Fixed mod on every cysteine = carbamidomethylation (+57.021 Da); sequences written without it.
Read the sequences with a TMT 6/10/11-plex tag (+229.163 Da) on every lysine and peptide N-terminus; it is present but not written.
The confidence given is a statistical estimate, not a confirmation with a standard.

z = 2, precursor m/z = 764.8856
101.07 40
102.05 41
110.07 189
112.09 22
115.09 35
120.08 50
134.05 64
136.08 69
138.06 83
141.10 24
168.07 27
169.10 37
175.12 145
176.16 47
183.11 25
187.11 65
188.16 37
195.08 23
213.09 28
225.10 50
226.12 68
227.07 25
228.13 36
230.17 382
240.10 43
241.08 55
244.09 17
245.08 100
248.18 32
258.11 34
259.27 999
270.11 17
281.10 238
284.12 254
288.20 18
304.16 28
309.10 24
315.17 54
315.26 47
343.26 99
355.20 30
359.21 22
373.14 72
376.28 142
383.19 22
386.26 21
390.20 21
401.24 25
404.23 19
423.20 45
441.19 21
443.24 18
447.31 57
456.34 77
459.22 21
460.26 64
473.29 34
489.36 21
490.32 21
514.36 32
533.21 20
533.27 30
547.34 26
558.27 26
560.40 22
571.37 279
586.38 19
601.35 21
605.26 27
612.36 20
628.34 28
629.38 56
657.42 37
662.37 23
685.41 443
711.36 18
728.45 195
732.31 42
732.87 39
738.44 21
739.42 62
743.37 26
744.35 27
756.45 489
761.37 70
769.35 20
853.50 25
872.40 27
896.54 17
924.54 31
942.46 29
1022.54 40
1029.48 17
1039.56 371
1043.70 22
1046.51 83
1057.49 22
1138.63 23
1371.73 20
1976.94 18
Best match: LLDNAPADVQED
Probability correct: 0.99
Other possibilities: none
Molecular formula: C62[13C]4H106N15[15N]O25
Theoretical neutral mass: 1527.7620 Da
Mass error: -3.5 ppm
Intensity explained: 44%
Backbone bonds with an ion: 10 of 11
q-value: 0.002
From protein: Uncharacterized protein YjqC (yjqC, O34423)
Cleavage: one end was not made by the enzyme
Residues whose order the peaks leave open: Q10-E11
Annotated peaks: Q immonium 101.07; E immonium 102.05; y1 134.05; intact tag 230.17; y2-H2O 245.08; internal PAD 284.12; a1 315.26; b1 343.26; y3-H2O 373.14; internal PADV 383.19; b2 456.34; b3 571.37; a4 657.42; b4 685.41; a5 728.45; b5-H2O 738.44; b5-NH3 739.42; b5 756.45; b6 853.50; a7 896.54; b7 924.54; b8-NH3 1022.54; b8 1039.56; b9 1138.63

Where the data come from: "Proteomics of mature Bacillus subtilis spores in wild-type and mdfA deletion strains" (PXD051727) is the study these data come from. Sampled organism(s): Bacillus subtilis PY79. The proteins were cleaved with trypsin. Spectrometer: Orbitrap Fusion.